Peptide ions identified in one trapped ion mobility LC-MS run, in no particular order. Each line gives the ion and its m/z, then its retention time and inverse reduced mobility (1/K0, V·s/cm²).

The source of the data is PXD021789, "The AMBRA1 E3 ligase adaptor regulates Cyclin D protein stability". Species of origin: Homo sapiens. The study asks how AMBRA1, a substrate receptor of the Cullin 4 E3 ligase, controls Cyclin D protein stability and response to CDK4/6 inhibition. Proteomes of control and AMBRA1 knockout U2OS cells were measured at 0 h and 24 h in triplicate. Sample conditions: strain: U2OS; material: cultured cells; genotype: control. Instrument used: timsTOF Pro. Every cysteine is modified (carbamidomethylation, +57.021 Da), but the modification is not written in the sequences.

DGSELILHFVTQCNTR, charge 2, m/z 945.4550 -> 1/K0 1.179, RT 26.5 min
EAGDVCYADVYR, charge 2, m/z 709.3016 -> 1/K0 0.976, RT 14.5 min
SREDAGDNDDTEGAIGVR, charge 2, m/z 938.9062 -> 1/K0 1.083, RT 8.3 min
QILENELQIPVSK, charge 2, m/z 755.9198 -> 1/K0 1.037, RT 22.0 min
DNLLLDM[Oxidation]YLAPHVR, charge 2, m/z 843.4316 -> 1/K0 1.132, RT 26.2 min